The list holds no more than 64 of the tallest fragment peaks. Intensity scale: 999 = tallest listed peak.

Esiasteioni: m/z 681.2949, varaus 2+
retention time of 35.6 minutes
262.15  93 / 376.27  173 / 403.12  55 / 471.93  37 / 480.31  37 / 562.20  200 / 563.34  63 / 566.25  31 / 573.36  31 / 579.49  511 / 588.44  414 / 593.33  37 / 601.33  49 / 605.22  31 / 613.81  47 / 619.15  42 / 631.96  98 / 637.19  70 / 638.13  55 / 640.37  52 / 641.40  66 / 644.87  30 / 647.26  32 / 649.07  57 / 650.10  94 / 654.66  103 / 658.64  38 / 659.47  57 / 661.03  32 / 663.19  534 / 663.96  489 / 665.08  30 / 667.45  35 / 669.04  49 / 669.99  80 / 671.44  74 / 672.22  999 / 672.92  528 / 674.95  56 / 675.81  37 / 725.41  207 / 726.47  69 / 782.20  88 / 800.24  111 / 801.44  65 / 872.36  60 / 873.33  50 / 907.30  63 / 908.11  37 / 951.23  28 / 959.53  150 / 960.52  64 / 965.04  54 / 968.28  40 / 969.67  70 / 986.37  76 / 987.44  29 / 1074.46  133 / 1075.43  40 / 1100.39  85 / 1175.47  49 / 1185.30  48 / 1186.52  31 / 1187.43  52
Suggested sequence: VSTDSM(+15.99)YWNSR, firm, 99%
Formula: C57H84N16O21S; Theoretical neutral mass: 1360.5718 Da; Precursor error: +2.6 ppm; Bond coverage: 10 of 10; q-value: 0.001; Source protein: Dipeptidase (SAMN02745229_02002, A0A1M5Z768); Protein positions: 382-392; Organism: Butyrivibrio fibrisolvens; Neutral mass: 1360.575 Da; Order not shown by the fragments: none
Assigned peaks:
262.15 → y2
376.27 → y3
403.12 → b4
562.20 → y4
563.34 → y4 13C
579.49 → y9-H2O^2+
588.44 → y9^2+
619.15 → b6-H2O
631.96 → y10^2+
637.19 → b6
672.22 → parent-H2O^2+
725.41 → y5
726.47 → y5 13C
782.20 → b7-H2O
800.24 → b7
801.44 → b7 13C
872.36 → y6
959.53 → y7
960.52 → y7 13C
968.28 → b8-H2O
986.37 → b8
987.44 → b8 13C
1074.46 → y8
1075.43 → y8 13C
1100.39 → b9
1175.47 → y9
1187.43 → b10

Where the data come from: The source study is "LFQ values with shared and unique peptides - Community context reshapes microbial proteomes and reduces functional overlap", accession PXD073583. Synthetic consortia of gut-derived bacteria were grown as single cultures, pairwise cultures and four-member communities in YCFA medium with wheat straw fiber or fructose as the carbon source. Proteomes of cell pellets and supernatants were profiled to test how community partners, versus carbon source, shape each species' protein abundance and functional overlap. The sample: medium: YCFA medium. The digesting enzyme was trypsin. Note that fragmentation was by CID. Fragment tolerance: 0.5 m/z.